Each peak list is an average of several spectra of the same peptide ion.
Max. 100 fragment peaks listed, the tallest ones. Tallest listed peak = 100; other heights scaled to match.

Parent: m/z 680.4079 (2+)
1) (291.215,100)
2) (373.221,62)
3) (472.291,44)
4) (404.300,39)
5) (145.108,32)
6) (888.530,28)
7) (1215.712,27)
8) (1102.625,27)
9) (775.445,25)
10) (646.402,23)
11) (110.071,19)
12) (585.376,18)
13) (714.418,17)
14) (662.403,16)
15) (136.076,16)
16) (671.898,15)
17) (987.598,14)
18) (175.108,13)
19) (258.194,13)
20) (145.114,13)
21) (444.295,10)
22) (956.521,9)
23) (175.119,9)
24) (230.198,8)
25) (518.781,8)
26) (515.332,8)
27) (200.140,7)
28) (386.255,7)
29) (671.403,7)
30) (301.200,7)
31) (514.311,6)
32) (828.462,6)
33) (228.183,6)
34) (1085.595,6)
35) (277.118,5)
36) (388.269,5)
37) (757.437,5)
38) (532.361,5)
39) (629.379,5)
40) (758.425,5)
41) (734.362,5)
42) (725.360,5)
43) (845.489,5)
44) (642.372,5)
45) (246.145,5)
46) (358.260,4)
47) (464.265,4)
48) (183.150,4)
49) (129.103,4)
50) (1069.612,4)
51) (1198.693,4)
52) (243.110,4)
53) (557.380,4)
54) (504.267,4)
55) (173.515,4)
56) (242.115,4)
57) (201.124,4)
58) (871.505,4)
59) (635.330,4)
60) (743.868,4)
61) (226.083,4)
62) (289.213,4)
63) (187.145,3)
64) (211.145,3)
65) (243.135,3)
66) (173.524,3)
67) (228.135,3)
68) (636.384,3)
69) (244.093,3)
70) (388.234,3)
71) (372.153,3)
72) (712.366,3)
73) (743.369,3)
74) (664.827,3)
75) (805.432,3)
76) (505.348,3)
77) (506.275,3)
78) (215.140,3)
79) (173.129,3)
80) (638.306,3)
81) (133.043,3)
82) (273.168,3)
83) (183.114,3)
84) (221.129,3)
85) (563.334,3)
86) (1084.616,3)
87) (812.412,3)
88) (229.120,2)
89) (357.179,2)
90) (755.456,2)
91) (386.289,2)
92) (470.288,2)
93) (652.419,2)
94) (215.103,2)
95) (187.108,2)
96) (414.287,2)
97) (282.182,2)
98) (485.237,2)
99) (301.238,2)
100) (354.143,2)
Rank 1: (itraq4)-IDVLENQIK(itraq4)
Chance of being right: 99%
Other contenders: nothing close
Calculated monoisotopic mass: 1358.8013 Da
Share of listed intensity explained: 65%
Cleavages seen: 8 of 8
Peaks accounted for: y_1 +K(itraq4) at 291.22, y_2 +I at 404.30, y_3 +Q at 532.36, y_4 +N at 646.40, y_5 +E at 775.45, y_6 +L at 888.53, y_7 +V at 987.60, y_8 +D at 1102.63, b_1 +(itraq4)-I at 258.19, b_2 +D at 373.22, b_3 +V at 472.29, b_4 +L at 585.38, b_5 +E at 714.42, b_6 +N at 828.46, b_7 +Q at 956.52, b_8 +I at 1069.61, y_2-H2O at 386.29, y_3-NH3 at 515.33, y_4-NH3 at 629.38, y_5-H2O at 757.44, y_5-NH3 at 758.43, y_6-NH3 at 871.51, y_8-H2O at 1084.62, y_8-NH3 at 1085.60, a_1 at 230.20, a_3 at 444.30, a_4 at 557.38, precursor-H2O^2 at 671.40, precursor-NH3^2 at 671.90, internal DV-CO at 187.11, internal DV at 215.10, internal LE-CO at 215.14, internal EN-H2O at 226.08, internal NQ at 243.11, internal LE at 243.14, internal EN at 244.09, internal ENQ-H2O at 354.14, internal LEN at 357.18, internal ENQ at 372.15, internal LENQ at 485.24, intact tag at 145.11

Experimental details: The material is from Plasmodium falciparum. How were the ions fragmented? By HCD.